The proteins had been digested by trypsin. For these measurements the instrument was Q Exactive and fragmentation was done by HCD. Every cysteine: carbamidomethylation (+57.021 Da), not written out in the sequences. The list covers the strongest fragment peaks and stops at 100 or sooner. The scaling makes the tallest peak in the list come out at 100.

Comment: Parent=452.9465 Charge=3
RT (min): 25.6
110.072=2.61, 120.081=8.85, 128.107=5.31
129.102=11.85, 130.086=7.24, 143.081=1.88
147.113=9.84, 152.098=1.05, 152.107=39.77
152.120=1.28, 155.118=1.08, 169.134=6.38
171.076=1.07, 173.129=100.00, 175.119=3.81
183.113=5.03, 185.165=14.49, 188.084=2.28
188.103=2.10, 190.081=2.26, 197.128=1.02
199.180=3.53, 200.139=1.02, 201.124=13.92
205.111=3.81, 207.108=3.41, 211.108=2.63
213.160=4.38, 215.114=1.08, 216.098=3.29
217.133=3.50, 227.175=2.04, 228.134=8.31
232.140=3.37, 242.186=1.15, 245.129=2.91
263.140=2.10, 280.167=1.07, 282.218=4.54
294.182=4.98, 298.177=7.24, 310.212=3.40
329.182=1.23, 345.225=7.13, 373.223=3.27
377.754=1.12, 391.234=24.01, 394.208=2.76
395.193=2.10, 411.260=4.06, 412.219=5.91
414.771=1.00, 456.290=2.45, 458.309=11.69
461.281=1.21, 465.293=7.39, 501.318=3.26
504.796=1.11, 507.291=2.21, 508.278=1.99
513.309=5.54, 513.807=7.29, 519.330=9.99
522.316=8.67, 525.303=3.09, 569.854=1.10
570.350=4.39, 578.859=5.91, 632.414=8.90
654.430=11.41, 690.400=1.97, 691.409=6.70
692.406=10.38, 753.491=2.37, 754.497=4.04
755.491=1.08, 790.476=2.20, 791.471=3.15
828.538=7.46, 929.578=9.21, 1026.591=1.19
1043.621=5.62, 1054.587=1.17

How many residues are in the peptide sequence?
The peptide is 11 residues long.

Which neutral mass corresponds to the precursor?
The calculation (m/z − 1.00728) × 3 returns 1355.818 Da.

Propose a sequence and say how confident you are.
SLINTK[Crotonyl]IKPFK [0.99]

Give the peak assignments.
{"147.113": "y1", "294.182": "y2", "391.234": "y3", "519.330": "y4", "632.414": "y5", "828.538": "y6", "414.771": "y6++", "929.578": "y7", "465.293": "y7++", "1043.621": "y8", "522.316": "y8++", "578.859": "y9++", "201.124": "b2", "129.102": "y1-H2O", "130.086": "y1-NH3", "373.223": "y3-H2O", "501.318": "y4-H2O", "456.290": "y7-H2O++", "1026.591": "y8-NH3", "513.309": "y8-H2O++", "513.807": "y8-NH3++", "569.854": "y9-H2O++", "570.350": "y9-NH3++", "183.113": "b2-H2O", "173.129": "a2", "188.103": "int NT-CO", "199.180": "int LI-CO", "200.139": "int IN-CO", "216.098": "int NT", "217.133": "int PF-CO", "227.175": "int LI", "228.134": "int IN", "242.186": "int IK", "245.129": "int PF", "280.167": "int TK[Crotonyl]-H2O", "282.218": "int K[Crotonyl]I-CO", "298.177": "int TK[Crotonyl]", "310.212": "int K[Crotonyl]I", "329.182": "int INT", "394.208": "int NTK[Crotonyl]-H2O", "411.260": "int TK[Crotonyl]I", "412.219": "int NTK[Crotonyl]", "525.303": "int INTK[Crotonyl]", "120.081": "imm F"}

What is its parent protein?
Alkyl hydroperoxide reductase C (ahpC, P0AE10), residues 2 to 12.

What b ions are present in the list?
b2.

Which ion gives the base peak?
The ion at m/z 173.129 is a2, corresponding to the first 2 residues (SL), charge 1+, minus CO.

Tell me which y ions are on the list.
y1, y2, y3, y4, y5, y6, y7, y8 and y9.